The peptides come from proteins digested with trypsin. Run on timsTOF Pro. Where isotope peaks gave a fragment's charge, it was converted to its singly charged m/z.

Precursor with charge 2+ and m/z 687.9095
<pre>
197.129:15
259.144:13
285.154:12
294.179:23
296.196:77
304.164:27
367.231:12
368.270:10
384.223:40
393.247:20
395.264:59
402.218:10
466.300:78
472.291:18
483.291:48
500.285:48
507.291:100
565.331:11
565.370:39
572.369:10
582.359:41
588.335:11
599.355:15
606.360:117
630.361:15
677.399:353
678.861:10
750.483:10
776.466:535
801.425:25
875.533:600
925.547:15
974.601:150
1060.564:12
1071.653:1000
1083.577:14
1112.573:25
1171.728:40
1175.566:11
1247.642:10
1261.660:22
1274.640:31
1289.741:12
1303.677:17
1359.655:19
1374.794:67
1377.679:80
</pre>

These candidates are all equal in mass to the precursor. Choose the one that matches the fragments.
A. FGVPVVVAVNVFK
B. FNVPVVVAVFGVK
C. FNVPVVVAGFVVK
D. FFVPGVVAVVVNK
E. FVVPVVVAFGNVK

Select A (FGVPVVVAVNVFK).

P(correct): 99%
Peak labels: 197.129 is int(VP) | 285.154 is int(AVN) | 294.179 is y2 | 296.196 is int(VPV) | 304.164 is b3 | 384.223 is int(VAVN) | 393.247 is y3 | 395.264 is int(VPVV) | 466.300 is int(PVVVA) | 472.291 is a5 | 500.285 is b5 | 507.291 is y4 | 565.370 is int(PVVVAV) | 599.355 is b6 | 606.360 is y5 | 677.399 is y6 | 776.466 is y7 | 875.533 is y8 | 974.601 is y9 | 1071.653 is y10